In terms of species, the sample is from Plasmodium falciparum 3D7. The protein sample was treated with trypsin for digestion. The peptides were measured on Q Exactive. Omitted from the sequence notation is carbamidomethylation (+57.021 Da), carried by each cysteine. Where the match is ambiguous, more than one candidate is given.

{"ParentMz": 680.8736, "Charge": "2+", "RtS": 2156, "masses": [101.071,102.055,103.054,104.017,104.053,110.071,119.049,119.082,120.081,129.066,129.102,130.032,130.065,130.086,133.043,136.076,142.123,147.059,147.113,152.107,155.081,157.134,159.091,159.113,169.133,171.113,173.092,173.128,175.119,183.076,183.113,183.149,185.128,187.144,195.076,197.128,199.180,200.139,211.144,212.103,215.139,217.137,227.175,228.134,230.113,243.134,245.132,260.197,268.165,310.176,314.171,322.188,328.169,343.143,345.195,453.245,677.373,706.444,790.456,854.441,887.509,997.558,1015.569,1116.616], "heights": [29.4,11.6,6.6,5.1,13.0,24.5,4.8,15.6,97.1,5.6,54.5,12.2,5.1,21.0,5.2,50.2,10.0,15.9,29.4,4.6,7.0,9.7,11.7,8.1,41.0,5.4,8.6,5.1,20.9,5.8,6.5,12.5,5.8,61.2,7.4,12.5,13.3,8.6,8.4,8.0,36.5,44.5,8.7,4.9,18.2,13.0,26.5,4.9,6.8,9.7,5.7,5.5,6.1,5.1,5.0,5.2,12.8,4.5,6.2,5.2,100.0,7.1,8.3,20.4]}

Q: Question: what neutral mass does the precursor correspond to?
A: With 1.00728 as the proton mass, (m/z − 1.00728) × 2 = 1359.733 Da.

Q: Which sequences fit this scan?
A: IMTQPINQIFR
Estimated confidence: 99%

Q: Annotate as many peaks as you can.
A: Q immonium 101.071, M immonium 104.053, F immonium 120.081, y1 175.119, a2 217.137, b2 245.132, y2 322.188, b3-H2O 328.169, int(QPIN) 453.245, y5 677.373, y6 790.456, y7 887.509, y8 1015.569, y9 1116.616

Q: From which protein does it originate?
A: Small nuclear ribonucleoprotein E (PF3D7_1350200, Q8IDJ7), residues 11 to 21.

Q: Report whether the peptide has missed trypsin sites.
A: None.